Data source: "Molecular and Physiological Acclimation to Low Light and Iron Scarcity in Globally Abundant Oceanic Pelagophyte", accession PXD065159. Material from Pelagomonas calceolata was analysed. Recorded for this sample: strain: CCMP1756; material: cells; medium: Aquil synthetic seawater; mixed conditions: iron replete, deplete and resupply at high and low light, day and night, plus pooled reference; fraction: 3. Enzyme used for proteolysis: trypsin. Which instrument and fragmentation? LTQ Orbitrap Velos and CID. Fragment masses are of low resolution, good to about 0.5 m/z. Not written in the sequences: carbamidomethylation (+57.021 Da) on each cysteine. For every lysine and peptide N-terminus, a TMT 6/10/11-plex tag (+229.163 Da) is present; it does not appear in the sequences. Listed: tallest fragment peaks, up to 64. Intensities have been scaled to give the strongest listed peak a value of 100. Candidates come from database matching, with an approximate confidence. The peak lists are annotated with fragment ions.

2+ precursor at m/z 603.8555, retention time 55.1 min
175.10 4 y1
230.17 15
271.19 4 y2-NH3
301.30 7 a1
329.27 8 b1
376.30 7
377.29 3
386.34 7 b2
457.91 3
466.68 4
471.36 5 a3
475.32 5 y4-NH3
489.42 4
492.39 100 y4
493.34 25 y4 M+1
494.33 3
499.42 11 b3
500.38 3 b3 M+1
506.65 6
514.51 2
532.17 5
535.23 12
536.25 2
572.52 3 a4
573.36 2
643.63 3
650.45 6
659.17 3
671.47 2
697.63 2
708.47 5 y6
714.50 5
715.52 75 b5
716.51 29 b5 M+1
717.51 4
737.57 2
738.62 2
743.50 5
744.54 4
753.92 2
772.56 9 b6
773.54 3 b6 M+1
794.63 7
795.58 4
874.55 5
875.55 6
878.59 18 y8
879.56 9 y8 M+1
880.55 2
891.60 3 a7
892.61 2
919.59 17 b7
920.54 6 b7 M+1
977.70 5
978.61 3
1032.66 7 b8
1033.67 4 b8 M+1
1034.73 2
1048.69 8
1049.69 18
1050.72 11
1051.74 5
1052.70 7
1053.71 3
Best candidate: VGITDGFIR (prob. 99%)
Modifications: only the fixed ones
Formula: C52[13C]4H92N13[15N]O15
Monoisotopic mass: 1205.6971 Da
Precursor mass error: -0.6 ppm
Explained intensity: 65%